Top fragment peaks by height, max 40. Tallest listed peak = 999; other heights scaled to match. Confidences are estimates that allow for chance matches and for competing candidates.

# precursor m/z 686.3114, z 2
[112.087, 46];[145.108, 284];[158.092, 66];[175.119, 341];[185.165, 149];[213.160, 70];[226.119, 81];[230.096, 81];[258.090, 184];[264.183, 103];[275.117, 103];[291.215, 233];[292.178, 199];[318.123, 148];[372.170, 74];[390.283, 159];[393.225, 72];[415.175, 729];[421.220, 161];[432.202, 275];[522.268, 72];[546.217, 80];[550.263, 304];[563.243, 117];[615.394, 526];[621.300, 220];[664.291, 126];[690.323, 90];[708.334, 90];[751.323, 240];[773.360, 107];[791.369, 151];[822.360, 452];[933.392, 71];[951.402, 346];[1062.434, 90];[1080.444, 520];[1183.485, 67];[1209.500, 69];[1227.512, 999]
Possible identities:
  (itraq4)-FEEASTMPC(cam)R: 99%
Modified residues: an iTRAQ 4-plex tag on the N-terminus and carbamidomethylation on C9 | Chemical formula: C54[13C]3H90N15[15N]O19S2 | Error: +0.1 ppm | Bond coverage: 8 of 9 | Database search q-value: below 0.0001 | Source protein: Transducin beta-like protein 2 (Tbl2, Q9R099) | Protein's organism: Mus musculus
Assigned peaks:
[112.087, 46] imm R-NH3;[145.108, 284] cleaved tag;[158.092, 66] y(1)-NH3;[175.119, 341] y(1);[185.165, 149] ?;[213.160, 70] ?;[226.119, 81] ?;[230.096, 81] PC(cam)-CO internal;[258.090, 184] PC(cam) internal;[264.183, 103] a(1);[275.117, 103] ?;[291.215, 233] ?;[292.178, 199] b(1);[318.123, 148] y(2)-NH3;[372.170, 74] ?;[390.283, 159] ?;[393.225, 72] a(2);[415.175, 729] y(3)-NH3;[421.220, 161] b(2);[432.202, 275] y(3);[522.268, 72] a(3);[546.217, 80] y(4)-NH3;[550.263, 304] b(3);[563.243, 117] y(4);[615.394, 526] ?;[621.300, 220] b(4);[664.291, 126] y(5);[690.323, 90] b(5)-H2O;[708.334, 90] b(5);[751.323, 240] y(6);[773.360, 107] ?;[791.369, 151] b(6)-H2O;[822.360, 452] y(7);[933.392, 71] y(8)-H2O;[951.402, 346] y(8);[1062.434, 90] y(9)-H2O;[1080.444, 520] y(9);[1183.485, 67] ?;[1209.500, 69] ?;[1227.512, 999] ?

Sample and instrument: Organism of origin: Mus musculus. Sample details: material: sperm; itraq mix: Cmtm4 knockout and wild type. Protease for the digest: trypsin. These spectra were measured on Q Exactive.